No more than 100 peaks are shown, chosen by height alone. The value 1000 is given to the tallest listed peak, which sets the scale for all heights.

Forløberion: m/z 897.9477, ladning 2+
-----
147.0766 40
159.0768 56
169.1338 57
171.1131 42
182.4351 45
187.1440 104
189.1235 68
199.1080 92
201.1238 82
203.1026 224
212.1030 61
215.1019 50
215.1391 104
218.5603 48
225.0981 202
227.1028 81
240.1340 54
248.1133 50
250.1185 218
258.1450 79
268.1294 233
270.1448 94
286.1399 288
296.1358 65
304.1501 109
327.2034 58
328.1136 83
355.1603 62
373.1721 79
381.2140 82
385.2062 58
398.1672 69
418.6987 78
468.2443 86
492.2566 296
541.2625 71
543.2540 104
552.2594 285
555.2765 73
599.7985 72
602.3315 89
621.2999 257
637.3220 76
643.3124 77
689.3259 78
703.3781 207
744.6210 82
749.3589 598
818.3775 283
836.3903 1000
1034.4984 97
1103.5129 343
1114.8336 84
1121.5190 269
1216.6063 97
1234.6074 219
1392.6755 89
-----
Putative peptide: HSAPVEGASPTSISAVDGL (confidence 0.99)
Elemental formula: C76H123N21O29 | Theoretical neutral mass: 1793.8796 Da | Explained intensity: 66% | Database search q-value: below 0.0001 | Observed mass: 1793.881 Da | Order not shown by the fragments: H1-S2, P4-V5, G7-A8, P10-T11, S14-A15, G18-L19
What each peak is: 189.12 = y2, 304.15 = y3, 225.10 = b2, 296.14 = b3, 492.26 = b5, 621.30 = b6, 749.36 = b8, 836.39 = b9, 418.70 = b9(2+), 1034.50 = b11, 1121.52 = b12, 1234.61 = b13, 1392.68 = b15, 171.11 = y2-H2O, 286.14 = y3-H2O, 385.21 = y4-H2O, 818.38 = b9-H2O, 1103.51 = b12-H2O, 552.26 = b12-H2O(2+), 1216.61 = b13-H2O, 159.08 = internal SA, 199.11 = internal PT, 201.12 = internal SI, 215.10 = internal VD, 240.13 = internal SAV-H2O, 258.15 = internal SAV, 373.17 = internal SPTS, 541.26 = internal PVEGAS

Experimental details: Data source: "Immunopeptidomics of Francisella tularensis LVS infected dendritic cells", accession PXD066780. Sample preparation did not include digestion with a protease. Run on Q Exactive.